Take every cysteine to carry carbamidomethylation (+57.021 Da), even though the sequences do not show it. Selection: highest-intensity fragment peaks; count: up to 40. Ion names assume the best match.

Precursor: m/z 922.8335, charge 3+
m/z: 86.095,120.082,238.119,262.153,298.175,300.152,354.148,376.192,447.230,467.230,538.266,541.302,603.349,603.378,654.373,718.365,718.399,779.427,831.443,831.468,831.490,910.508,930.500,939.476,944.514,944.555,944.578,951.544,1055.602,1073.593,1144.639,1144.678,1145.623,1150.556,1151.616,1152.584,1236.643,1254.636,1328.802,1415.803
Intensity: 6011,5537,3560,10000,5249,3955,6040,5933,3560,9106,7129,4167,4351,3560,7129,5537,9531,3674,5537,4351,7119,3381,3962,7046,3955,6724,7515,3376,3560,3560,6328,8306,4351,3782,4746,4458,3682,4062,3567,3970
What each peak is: 262.153 -> y(2) +SR; 603.349 -> y(5) +LLD; 718.365 -> y(6) +D; 831.468 -> y(7) +L; 944.555 -> y(8) +L; 1073.593 -> y(9) +E; 1144.639 -> y(10) +A; 1415.803 -> y(13) +SAL; 654.373 -> b(6); 1254.636 -> b(12); 1055.602 -> y(9)-H2O; 354.148 -> b(3)-NH3; 467.230 -> b(4)-NH3; 538.266 -> b(5)-NH3; 939.476 -> b(9)-H2O; 1236.643 -> b(12)-H2O; 86.095 -> L/I immonium
Proposed peptide: QQNLAVSESPVTPSALAELLDLLDSR
ID confidence: 0.90
Modifications: none
Elemental formula: C119H200N32O43
Mass error: +12.3 ppm
Source protein: Glutamyl-tRNA(Gln) amidotransferase subunit B, mitochondrial (GATB, O75879)
Organism: Homo sapiens

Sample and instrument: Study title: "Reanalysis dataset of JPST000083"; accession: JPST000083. The sample was obtained from Homo sapiens. Deep proteome profiling of a human induced pluripotent stem cell line by single-shot LC-MS/MS on a two-meter monolithic silica C18 capillary column without prefractionation. there are no experimental groups. Sample conditions: strain: 414C2 induced pluripotent stem cell line; material: cells. Digestion protease: trypsin. The measurements were made on TripleTOF 5600.